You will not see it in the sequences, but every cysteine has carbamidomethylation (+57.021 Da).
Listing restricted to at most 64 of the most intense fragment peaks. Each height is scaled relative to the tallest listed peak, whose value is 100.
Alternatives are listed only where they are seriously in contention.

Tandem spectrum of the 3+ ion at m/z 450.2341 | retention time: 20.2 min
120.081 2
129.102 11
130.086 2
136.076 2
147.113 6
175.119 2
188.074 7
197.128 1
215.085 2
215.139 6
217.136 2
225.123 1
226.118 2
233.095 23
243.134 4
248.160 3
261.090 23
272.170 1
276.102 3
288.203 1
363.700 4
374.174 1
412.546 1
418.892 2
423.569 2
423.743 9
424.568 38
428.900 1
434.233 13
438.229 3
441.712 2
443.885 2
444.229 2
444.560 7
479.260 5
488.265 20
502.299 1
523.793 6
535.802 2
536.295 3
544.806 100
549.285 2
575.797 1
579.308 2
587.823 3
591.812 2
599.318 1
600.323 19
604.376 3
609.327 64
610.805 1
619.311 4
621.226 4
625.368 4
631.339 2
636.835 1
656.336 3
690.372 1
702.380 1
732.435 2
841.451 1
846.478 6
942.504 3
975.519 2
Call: MELENQTRVTK - 0.99
Mods: none
Chemical formula: C55H97N17O20S
Theoretical neutral mass: 1347.6816 Da
Fragment annotation: 544.806 (y9++), 609.327 (y10++), 233.095 (a2), 261.090 (b2), 488.265 (y8++), 600.323 (y10-H2O++), 129.102 (y1-H2O), 423.743 (y7++), 444.560 (prec-NH3+++), 846.478 (y7), 215.139 (internal EL-CO), 147.113 (y1), 479.260 (y8-H2O++), 243.134 (internal EL), 604.376 (y5), 536.295 (y9-NH3++), 248.160 (y2), 444.229 (prec-H2O+++), 130.086 (y1-NH3), 975.519 (y8), 535.802 (y9-H2O++), 732.435 (y6), 374.174 (b3), 225.123 (internal EL-H2O)

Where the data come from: Sample details: run type: standard. Fragmentation by HCD. Material: synthetic peptides.